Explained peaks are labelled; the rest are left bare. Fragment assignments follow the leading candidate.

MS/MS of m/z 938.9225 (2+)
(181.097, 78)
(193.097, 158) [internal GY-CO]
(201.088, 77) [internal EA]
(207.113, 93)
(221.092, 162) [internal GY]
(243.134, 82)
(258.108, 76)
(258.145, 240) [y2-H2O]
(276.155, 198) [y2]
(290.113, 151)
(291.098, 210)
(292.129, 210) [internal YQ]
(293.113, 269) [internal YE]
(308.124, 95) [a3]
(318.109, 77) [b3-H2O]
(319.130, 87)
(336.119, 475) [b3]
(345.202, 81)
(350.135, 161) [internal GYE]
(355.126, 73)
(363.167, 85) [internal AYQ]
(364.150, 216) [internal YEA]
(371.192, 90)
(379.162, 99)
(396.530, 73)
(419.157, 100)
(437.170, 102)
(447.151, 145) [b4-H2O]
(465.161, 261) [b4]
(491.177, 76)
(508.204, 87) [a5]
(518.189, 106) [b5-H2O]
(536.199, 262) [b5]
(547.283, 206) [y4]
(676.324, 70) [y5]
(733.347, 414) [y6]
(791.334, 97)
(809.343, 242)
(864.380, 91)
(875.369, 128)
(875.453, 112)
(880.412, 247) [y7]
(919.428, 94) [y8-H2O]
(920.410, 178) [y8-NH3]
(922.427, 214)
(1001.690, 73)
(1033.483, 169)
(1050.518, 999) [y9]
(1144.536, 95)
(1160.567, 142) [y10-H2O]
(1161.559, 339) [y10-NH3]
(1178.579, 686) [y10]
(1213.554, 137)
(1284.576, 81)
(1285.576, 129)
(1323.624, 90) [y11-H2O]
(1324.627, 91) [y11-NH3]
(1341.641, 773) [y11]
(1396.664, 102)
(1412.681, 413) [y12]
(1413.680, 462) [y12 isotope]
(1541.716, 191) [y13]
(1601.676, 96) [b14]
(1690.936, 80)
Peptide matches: {"DGYEAYQLGFGERDEK": 0.99}
Elemental formula: C82H117N21O30
Cleavages seen: 10 of 15
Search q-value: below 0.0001
From protein: Large ribosomal subunit protein uL3 (rplC, Q8KAH2)
Residues: 43-58
Organism: Chlorobaculum tepidum
Precursor neutral mass: 1875.830 Da
Stretches of unproven order: D1-Y3, L8-G9, R13-D14, E15-K16

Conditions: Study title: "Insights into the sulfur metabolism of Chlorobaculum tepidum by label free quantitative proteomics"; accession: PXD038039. Sample organism: Chlorobaculum tepidum TLS. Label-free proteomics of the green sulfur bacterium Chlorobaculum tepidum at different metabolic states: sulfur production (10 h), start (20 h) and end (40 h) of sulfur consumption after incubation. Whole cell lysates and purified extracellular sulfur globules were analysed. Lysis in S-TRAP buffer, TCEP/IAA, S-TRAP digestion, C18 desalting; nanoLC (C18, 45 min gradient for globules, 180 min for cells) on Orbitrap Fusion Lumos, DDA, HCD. The sample: material: whole cell lysate; time: 20 hours post incubation. Proteolysis: trypsin. Fragmentation used: HCD.